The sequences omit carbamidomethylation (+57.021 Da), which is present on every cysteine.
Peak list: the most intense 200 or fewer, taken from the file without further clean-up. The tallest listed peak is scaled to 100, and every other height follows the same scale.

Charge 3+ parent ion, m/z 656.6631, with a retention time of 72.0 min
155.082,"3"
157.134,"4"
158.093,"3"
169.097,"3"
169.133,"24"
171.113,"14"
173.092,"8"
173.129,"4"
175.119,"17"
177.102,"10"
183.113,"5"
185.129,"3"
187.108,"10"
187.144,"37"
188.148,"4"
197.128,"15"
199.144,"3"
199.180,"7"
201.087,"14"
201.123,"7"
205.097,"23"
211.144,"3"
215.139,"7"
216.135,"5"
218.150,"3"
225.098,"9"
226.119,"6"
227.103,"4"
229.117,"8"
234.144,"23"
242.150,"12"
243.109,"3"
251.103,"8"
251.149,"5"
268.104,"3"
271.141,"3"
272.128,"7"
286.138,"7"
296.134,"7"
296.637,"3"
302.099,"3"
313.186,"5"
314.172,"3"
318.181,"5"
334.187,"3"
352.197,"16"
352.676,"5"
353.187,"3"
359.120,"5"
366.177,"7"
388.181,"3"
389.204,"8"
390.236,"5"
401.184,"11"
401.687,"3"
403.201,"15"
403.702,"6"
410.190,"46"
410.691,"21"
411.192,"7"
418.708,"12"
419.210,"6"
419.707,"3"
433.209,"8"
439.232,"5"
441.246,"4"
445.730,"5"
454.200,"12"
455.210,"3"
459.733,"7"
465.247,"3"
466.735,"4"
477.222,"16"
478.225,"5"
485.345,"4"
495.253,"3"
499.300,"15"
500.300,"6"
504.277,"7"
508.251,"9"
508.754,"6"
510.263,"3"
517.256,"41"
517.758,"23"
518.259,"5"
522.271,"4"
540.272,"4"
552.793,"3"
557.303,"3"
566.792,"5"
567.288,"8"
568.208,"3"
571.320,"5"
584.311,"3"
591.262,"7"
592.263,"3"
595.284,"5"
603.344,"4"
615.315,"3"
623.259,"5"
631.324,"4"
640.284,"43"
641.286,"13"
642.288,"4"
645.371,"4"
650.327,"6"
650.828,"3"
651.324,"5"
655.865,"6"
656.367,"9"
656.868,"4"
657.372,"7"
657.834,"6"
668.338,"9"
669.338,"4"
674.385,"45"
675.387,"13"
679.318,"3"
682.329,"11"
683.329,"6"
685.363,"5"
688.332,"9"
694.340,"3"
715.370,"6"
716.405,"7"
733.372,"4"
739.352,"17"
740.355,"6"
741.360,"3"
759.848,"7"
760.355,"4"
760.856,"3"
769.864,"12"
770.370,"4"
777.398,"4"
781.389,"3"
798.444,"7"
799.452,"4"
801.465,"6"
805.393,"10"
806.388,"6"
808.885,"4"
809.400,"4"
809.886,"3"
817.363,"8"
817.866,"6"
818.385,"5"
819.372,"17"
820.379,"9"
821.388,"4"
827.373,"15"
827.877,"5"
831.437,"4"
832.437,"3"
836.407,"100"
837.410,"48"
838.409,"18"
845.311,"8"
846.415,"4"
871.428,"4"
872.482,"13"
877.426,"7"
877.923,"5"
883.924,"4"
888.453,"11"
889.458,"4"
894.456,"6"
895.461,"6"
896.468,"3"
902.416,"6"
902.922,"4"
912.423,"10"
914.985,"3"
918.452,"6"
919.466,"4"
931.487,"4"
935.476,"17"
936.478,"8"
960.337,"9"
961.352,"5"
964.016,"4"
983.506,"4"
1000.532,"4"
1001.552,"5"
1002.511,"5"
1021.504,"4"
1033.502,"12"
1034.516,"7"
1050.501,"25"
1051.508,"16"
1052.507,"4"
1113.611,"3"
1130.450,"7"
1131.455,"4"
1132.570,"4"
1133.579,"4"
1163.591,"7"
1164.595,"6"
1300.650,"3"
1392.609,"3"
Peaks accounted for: 175.119 y1 | 477.222 y4 | 640.284 y5 | 739.352 y6 | 836.407 y7 | 418.708 y7²⁺ | 935.476 y8 | 1050.501 y9 | 1163.591 y10 | 1300.650 y11 | 877.426 y15²⁺ | 215.139 b2 | 352.197 b3 | 439.232 b4 | 540.272 b5 | 668.338 b6 | 805.393 b7 | 403.201 b7²⁺ | 1033.502 b9 | 517.256 b9²⁺ | 1132.570 b10 | 566.792 b10²⁺ | 615.315 b11²⁺ | 158.093 y1-NH3 | 623.259 y5-NH3 | 819.372 y7-NH3 | 410.190 y7-NH3²⁺ | 918.452 y8-NH3 | 459.733 y8-NH3²⁺ | 197.128 b2-H2O | 334.187 b3-H2O | 522.271 b5-H2O | 650.327 b6-H2O | 508.251 b9-H2O²⁺ | 187.144 a2 | 777.398 a7 | 201.123 int(LD-CO) | 225.098 int(HS) | 229.117 int(LD) | 251.149 int(LH) | 366.177 int(HLD) | 465.247 int(HLDV) | 188.148 a2 M+1 | 403.702 b7²⁺ M+1 | 410.691 y7-NH3²⁺ M+1 | 411.192 y7-NH3²⁺ M+2 | 419.210 y7²⁺ M+1 | 478.225 y4 M+1 | 508.754 b9-H2O²⁺ M+1 | 517.758 b9²⁺ M+1 | 518.259 b9²⁺ M+2 | 641.286 y5 M+1 | 642.288 y5 M+2 | 669.338 b6 M+1 | 740.355 y6 M+1 | 741.360 y6 M+2 | 820.379 y7-NH3 M+1 | 821.388 y7-NH3 M+2 | 837.410 y7 M+1 | 838.409 y7 M+2 | 877.923 y15²⁺ M+1 | 936.478 y8 M+1 | 1051.508 y9 M+1 | 1052.507 y9 M+2 | 1133.579 b10 M+1 | 1164.595 y10 M+1
What it could be:
#1 TLHSTQHLDVPVYGMNR (confident)
Modifications: none | Calculated mass: 1966.9683 Da | Precursor error: -0.4 ppm | Bonds covered: 13 of 16 | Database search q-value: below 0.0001 | Measured neutral mass: 1966.967 Da

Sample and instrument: The study's record names Alteromonas macleodii and Ruegeria pomeroyi DSS-3. Conditions of this sample: strain: DSS-3; material: cells; medium: acetate. Proteolytic enzyme: trypsin. Measurements were performed with Orbitrap Fusion as the instrument.